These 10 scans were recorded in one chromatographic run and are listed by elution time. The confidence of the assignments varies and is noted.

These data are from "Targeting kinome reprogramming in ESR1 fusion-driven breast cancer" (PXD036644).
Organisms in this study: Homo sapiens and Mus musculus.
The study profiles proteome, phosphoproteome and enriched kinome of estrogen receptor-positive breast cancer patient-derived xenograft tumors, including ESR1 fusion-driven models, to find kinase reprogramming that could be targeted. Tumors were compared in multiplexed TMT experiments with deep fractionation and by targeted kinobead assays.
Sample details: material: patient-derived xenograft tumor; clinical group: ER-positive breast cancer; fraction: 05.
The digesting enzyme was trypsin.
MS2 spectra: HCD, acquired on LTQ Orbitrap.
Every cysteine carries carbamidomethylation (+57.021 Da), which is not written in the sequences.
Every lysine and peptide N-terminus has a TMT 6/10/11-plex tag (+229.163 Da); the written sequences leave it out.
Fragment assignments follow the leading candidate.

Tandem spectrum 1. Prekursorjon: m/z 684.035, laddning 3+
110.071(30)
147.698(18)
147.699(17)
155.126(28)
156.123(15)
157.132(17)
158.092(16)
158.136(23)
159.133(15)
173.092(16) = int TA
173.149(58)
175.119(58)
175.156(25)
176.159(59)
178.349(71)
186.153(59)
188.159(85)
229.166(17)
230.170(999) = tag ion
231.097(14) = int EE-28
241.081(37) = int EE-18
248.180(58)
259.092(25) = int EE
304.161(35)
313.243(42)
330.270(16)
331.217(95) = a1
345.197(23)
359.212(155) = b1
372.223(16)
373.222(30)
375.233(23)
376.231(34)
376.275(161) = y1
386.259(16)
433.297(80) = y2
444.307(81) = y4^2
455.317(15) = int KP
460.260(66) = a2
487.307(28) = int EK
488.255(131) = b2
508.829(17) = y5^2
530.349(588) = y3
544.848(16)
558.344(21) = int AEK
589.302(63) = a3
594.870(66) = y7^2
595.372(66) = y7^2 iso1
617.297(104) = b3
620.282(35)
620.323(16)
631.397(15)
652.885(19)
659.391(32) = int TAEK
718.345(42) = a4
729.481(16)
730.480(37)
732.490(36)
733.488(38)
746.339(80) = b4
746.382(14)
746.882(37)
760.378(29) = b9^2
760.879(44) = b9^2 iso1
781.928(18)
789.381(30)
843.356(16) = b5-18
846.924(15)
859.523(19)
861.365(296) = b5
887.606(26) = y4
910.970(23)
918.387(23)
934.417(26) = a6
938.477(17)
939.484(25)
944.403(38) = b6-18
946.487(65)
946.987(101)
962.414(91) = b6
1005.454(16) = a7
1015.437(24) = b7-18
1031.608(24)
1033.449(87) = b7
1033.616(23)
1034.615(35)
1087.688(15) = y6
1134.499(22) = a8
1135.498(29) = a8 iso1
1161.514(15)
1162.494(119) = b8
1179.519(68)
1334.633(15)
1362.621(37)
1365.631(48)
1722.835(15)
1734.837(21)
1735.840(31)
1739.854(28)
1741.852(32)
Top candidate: EEEEDTAEKPGK via the M+1 peak - 99%

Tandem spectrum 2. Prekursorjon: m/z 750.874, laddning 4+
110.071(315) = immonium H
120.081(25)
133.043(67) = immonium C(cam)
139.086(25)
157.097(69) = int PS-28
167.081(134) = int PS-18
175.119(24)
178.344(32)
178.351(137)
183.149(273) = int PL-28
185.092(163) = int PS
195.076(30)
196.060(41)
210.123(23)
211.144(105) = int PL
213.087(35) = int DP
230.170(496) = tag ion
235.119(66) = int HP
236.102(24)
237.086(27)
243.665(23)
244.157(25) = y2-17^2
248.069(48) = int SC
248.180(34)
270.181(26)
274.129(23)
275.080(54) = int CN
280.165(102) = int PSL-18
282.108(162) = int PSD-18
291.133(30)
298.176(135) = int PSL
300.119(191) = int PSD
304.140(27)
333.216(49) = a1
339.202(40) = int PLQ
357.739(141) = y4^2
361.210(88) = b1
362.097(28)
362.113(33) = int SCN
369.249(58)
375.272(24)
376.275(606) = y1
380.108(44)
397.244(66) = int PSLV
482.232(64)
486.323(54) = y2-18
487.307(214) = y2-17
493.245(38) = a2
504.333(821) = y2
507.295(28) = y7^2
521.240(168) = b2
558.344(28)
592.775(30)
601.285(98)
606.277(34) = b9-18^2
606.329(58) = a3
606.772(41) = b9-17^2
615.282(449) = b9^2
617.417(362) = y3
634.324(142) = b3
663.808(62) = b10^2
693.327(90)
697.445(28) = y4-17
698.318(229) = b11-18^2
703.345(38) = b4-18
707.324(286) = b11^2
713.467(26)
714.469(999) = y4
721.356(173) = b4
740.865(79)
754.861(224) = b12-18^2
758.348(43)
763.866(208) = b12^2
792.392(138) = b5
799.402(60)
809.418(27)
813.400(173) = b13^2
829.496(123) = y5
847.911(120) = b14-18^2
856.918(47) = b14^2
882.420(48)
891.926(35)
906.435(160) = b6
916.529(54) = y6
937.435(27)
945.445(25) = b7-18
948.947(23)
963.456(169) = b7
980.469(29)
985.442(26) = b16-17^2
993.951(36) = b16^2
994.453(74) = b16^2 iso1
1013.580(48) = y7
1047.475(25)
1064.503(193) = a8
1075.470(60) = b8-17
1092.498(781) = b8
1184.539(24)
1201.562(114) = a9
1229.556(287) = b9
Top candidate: MCLSANGEHPSLVSCNPSDPLQK via the M+1 peak - 95%

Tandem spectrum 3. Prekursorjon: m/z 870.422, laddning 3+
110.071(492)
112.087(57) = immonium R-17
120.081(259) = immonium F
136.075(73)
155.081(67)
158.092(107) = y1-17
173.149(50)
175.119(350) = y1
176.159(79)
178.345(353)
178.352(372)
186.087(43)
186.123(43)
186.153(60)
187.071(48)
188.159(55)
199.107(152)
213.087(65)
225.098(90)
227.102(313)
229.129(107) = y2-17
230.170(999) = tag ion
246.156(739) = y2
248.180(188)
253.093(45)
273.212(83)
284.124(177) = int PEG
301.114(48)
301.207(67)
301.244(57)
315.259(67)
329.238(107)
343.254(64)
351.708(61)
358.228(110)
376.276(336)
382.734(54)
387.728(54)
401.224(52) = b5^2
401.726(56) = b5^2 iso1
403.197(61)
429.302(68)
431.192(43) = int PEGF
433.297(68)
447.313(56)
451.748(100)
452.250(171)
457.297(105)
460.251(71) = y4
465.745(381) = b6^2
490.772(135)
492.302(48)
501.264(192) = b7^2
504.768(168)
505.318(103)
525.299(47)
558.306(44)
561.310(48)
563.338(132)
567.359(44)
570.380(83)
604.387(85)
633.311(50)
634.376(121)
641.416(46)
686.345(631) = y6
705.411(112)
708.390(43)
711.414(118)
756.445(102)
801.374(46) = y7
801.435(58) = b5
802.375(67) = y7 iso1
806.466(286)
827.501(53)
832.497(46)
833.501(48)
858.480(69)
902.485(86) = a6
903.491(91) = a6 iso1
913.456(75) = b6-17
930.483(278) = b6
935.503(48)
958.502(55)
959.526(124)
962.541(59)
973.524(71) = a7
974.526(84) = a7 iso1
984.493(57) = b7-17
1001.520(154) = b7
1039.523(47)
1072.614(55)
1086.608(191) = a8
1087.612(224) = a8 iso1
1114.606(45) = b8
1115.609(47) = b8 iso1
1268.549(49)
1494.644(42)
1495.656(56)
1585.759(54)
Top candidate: RENTAEALPEGFFDDPEVDAR via the M+2 peak - 90%

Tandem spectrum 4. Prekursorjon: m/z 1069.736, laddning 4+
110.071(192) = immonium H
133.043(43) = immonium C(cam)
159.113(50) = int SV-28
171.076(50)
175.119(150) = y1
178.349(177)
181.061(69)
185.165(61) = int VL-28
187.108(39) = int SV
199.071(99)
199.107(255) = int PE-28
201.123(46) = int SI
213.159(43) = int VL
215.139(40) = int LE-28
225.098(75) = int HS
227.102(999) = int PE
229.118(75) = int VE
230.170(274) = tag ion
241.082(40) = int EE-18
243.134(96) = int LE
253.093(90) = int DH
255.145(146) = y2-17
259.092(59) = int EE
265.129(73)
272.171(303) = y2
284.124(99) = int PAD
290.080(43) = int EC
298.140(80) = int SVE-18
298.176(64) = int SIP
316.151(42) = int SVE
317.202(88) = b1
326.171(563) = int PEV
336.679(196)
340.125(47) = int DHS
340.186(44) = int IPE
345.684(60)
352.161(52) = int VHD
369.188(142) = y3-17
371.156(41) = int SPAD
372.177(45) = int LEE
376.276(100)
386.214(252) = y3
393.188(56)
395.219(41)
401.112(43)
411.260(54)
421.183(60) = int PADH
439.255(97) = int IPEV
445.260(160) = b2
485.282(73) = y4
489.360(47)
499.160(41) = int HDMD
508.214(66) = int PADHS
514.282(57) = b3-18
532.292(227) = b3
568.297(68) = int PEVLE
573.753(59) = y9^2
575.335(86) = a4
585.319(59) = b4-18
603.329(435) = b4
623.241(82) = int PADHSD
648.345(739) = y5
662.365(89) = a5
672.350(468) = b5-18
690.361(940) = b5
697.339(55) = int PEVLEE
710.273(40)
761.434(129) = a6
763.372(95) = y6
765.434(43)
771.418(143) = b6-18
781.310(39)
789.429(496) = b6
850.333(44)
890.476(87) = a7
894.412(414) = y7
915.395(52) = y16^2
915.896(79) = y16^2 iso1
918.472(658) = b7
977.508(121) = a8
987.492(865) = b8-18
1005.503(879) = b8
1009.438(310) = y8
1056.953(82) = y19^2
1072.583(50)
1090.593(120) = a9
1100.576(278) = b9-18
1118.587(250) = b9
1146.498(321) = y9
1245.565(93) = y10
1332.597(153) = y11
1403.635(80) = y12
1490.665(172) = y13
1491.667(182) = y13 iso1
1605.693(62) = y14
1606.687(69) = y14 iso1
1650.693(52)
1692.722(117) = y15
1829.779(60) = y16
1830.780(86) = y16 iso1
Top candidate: SQSASVESIPEVLEECTSPADHSDSASVHDMDYVNPR via the M+1 peak - 99%

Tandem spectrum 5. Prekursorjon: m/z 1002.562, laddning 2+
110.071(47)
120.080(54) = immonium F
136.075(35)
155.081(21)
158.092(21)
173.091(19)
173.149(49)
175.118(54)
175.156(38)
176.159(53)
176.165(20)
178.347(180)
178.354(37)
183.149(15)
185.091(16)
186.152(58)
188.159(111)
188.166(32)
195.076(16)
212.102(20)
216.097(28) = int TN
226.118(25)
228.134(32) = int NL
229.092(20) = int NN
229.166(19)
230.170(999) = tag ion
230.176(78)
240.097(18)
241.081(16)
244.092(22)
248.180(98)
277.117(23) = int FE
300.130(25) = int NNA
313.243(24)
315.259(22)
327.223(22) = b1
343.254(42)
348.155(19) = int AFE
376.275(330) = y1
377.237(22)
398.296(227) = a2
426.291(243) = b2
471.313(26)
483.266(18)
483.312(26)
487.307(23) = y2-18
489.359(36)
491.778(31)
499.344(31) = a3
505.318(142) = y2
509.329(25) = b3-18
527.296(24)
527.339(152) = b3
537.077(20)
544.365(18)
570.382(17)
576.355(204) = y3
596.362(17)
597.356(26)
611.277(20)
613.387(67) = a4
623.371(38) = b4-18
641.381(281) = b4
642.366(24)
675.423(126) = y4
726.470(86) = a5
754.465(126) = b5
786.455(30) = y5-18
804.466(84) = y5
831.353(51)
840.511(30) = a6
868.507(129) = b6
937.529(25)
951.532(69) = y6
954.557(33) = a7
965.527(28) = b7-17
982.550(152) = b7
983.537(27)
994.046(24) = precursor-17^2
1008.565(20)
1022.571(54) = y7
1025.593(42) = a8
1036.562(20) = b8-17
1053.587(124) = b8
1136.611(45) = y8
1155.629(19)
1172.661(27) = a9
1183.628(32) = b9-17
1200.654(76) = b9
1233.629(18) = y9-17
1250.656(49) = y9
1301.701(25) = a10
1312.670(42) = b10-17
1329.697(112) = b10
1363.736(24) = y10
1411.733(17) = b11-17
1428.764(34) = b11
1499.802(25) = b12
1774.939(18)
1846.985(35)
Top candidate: PVTNLNNAFEVAEK - 99%

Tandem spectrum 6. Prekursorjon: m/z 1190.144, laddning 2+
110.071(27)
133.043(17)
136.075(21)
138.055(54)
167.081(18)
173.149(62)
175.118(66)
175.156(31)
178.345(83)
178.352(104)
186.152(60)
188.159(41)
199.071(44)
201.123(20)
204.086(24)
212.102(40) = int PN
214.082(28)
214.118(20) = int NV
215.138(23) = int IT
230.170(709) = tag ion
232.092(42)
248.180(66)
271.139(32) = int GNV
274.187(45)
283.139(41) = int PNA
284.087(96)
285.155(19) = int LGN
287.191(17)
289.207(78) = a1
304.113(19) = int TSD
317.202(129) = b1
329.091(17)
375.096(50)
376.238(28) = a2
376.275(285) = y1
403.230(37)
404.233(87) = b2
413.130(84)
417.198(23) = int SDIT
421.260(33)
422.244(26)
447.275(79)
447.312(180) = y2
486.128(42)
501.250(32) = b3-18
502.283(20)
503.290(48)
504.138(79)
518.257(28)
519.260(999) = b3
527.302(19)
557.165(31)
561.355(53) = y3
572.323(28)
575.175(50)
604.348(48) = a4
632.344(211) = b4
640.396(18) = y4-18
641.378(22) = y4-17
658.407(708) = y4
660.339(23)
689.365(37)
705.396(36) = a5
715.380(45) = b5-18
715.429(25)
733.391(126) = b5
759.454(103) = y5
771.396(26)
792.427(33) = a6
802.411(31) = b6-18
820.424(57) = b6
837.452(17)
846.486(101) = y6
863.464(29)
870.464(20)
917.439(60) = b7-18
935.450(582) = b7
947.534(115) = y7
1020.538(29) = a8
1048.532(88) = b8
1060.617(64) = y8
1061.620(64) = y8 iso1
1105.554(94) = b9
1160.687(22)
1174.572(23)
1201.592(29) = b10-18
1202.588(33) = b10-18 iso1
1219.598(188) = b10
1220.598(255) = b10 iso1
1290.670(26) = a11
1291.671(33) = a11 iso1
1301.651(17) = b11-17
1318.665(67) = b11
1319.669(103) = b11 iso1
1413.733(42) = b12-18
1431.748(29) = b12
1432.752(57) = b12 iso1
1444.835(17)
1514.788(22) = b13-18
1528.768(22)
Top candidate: SSDITSDLGNVLTSTPNAK via the M+1 peak - 99%

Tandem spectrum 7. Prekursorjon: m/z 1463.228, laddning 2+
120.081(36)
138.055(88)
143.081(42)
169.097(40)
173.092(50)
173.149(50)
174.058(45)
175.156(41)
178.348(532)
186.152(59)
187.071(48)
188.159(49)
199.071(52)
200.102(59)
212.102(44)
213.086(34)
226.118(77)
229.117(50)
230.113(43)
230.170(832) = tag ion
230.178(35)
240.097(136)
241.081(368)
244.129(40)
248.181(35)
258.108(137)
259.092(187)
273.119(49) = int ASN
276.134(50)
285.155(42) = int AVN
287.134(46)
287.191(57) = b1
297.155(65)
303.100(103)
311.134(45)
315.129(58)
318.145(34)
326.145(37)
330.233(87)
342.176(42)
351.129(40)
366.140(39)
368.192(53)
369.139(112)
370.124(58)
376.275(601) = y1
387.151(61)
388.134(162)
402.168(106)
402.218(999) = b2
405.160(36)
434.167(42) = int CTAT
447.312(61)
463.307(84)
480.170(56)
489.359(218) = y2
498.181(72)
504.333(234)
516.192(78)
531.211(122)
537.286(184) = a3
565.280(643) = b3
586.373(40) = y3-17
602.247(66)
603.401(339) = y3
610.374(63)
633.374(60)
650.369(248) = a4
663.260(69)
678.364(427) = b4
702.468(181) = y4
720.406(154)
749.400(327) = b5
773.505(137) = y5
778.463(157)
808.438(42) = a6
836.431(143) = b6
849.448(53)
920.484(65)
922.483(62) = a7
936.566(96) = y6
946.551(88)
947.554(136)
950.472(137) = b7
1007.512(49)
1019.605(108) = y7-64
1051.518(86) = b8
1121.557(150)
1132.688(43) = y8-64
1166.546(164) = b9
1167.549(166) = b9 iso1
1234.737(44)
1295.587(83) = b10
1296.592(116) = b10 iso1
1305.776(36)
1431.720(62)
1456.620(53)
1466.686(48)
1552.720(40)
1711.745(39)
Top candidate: GDYIASNTDECTATLM(+15.99)YAVNLK via the M+1 peak - 99%

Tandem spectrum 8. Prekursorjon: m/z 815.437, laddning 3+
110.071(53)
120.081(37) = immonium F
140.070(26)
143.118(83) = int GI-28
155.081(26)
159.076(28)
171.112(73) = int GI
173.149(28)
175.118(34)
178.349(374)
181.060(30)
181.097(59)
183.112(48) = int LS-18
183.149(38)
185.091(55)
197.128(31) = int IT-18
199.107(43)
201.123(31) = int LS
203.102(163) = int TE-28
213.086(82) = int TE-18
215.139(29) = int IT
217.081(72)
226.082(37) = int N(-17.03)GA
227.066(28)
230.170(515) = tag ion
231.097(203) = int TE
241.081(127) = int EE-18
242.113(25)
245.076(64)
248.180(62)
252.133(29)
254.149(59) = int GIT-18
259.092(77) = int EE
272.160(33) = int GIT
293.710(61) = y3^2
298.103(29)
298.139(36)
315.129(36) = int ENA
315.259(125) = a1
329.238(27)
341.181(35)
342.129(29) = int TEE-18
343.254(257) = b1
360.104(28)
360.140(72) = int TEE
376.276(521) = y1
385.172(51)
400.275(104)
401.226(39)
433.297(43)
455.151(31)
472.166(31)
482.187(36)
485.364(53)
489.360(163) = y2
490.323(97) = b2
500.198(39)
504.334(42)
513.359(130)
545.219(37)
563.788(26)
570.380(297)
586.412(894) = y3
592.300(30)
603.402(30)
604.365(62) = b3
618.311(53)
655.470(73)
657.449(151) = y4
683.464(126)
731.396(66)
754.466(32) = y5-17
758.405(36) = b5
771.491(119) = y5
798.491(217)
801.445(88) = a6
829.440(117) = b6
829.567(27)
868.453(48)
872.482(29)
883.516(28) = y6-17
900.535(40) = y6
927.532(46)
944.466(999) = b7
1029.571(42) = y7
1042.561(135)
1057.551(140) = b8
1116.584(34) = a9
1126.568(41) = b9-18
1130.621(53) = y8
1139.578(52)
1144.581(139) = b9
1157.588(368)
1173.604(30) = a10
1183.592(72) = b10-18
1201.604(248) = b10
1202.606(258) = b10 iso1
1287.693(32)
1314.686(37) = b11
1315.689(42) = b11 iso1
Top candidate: IFNN(-17.03)GADLSGITEENAPLK - 70%; else anything else - 30%

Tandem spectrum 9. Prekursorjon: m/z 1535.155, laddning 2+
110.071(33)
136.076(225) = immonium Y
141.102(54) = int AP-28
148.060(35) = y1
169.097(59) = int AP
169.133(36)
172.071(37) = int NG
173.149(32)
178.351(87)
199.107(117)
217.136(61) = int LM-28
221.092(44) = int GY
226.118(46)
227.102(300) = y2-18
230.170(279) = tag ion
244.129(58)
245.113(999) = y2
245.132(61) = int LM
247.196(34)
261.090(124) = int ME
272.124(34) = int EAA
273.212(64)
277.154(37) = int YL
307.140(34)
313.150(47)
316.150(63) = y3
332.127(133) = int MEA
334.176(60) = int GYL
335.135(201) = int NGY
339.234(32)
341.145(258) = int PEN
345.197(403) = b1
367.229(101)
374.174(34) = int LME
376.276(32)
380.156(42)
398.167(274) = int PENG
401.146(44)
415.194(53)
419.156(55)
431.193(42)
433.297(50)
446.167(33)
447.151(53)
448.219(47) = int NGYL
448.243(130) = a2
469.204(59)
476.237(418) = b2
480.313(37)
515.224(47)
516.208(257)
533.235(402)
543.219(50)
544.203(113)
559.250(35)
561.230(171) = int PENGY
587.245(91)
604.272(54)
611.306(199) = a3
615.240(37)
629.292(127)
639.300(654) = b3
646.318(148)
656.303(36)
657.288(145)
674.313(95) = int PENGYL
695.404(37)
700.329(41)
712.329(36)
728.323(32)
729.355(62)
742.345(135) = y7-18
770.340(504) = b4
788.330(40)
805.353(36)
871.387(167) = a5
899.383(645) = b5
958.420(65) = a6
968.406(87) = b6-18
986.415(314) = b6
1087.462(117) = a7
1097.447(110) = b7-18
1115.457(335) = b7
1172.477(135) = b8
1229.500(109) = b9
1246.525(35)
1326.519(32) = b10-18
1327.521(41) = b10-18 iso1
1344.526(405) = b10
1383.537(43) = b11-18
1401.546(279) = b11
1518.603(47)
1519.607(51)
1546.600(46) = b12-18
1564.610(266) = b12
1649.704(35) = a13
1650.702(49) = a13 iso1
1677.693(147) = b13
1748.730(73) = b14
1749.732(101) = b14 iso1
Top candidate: DMYMESEGGDGYLAPENGYLMEAAPE via the M+1 peak - 85%; else DMYMESEGGDGYLAPEN(+0.98)GYLMEAAPE - 15%
Either deamidation, or the instrument picked a heavier isotope.

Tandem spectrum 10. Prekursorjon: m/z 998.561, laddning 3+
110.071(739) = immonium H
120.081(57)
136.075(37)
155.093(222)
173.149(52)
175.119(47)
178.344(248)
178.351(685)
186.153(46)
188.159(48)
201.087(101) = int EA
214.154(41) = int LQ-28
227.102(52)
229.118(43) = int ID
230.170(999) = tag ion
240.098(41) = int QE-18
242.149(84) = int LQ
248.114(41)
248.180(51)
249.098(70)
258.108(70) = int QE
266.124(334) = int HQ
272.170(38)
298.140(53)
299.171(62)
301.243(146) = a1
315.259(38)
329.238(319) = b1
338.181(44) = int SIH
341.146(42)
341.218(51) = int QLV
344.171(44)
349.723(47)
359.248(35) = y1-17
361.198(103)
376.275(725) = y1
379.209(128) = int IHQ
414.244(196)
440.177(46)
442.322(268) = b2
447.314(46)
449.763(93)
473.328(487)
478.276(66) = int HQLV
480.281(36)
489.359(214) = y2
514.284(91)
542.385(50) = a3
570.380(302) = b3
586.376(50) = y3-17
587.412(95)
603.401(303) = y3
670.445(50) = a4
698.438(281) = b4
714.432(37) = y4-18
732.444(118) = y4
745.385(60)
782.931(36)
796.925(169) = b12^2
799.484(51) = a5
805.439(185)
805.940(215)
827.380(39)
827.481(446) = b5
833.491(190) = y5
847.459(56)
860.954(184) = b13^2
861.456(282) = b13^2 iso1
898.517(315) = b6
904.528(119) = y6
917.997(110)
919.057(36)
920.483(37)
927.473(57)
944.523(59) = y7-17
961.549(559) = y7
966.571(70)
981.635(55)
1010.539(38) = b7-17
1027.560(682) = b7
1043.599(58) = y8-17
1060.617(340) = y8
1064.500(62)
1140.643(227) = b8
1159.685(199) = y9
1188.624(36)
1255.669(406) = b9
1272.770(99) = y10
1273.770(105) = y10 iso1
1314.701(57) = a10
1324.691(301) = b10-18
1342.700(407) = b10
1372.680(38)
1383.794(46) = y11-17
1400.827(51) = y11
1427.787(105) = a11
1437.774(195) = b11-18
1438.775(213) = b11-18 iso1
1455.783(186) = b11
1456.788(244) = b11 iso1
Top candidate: VLQQEAEIDSIHQLVVGATENIK via the M+1 peak - 99%